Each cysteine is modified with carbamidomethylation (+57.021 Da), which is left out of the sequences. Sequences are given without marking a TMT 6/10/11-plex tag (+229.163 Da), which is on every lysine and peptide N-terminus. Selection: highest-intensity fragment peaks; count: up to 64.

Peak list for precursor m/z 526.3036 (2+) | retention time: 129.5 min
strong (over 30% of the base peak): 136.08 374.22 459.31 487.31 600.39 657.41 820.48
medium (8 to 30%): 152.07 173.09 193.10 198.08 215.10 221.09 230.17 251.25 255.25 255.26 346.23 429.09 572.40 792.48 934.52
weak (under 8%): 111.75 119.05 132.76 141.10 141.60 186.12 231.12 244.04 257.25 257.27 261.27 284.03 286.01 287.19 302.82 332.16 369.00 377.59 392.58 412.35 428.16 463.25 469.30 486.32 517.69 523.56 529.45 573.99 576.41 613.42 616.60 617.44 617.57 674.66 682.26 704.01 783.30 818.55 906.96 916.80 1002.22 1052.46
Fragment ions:
| m/z | ion |
|---|---|
| 287.19 | b_1 |
| 374.22 | b_2 |
| 487.31 | b_3 |
| 600.39 | b_4 |
| 657.41 | b_5 |
| 820.48 | b_6 |
| 934.52 | b_7 |
| 215.10 | y_2-NH3 |
| 469.30 | b_3-H2O |
| 346.23 | a_2 |
| 459.31 | a_3 |
| 572.40 | a_4 |
| 792.48 | a_6 |
| 193.10 | internal-GY-CO |
| 221.09 | internal-GY |
| 136.08 | Y immonium |
| 230.17 | whole tag |
Top candidate: GSLIGYNV [0.99]
Modifications: only the fixed ones; Chemical formula: C45[13C]4H79N10[15N]O14; Calculated mass: 1050.5913 Da; Mass error: +1.3 ppm; Matched intensity: 68%; Bonds covered: 7 of 7; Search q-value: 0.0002; Protein: ATP synthase subunit g (A0A3Q2G031); Species: Cyprinodon variegatus; Measured neutral mass: 1050.593 Da; Order not shown by the fragments: none

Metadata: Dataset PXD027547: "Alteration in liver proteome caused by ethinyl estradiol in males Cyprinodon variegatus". This sample is of Cyprinodon variegatus origin. Conditions of this sample: run type: fraction series; material: liver; sex: male; TMT mix: 5 ethinyl estradiol 100 ng/L pools and 5 solvent control (DMSO) pools; time: 7 days exposure. The peptides result from digestion with trypsin. Analysis was carried out on LTQ Orbitrap Elite.